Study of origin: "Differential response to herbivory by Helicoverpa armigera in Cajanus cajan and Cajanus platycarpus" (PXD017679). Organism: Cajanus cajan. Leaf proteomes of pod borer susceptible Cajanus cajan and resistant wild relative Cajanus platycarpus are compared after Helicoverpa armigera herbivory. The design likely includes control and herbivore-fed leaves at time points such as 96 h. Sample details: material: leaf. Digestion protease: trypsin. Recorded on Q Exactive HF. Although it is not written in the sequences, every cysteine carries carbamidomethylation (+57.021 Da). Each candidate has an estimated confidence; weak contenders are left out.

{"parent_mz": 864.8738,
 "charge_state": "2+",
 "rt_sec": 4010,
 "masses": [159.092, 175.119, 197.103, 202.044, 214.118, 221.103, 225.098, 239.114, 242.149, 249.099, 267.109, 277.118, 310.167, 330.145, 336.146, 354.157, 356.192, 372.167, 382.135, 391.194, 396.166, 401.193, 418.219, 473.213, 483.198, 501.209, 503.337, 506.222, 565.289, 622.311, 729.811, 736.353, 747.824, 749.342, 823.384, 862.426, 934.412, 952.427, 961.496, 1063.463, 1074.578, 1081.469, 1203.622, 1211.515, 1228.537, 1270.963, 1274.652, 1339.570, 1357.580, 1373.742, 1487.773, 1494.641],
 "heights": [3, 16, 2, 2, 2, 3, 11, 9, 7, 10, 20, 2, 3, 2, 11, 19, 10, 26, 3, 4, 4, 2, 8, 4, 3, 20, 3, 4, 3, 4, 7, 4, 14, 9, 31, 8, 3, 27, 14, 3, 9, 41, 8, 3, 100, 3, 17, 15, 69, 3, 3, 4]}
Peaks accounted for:
- y1, 175.119
- y3, 418.219
- y4, 565.289
- y5, 622.311
- y6, 736.353
- y7, 823.384
- y8, 952.427
- y9, 1081.469
- y10, 1228.537
- y11, 1357.580
- y12, 1494.641
- y12^2, 747.824
- b3, 372.167
- b4, 501.209
- y3-NH3, 401.193
- y8-H2O, 934.412
- y9-H2O, 1063.463
- y10-NH3, 1211.515
- y11-H2O, 1339.570
- b3-H2O, 354.157
- b4-H2O, 483.198
- a4, 473.213
- int. SH-CO, 197.103
- int. SH, 225.098
- int. HE-CO, 239.114
- int. HE-H2O, 249.099
- int. HE, 267.109
- int. EF, 277.118
- W immonium, 159.092
Leading candidate: FSHEFEESNGFGWR
Conf.: 99%
Elemental formula: C79H101N21O24; Theoretical neutral mass: 1727.7328 Da; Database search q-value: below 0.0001; Measured neutral mass: 1727.733 Da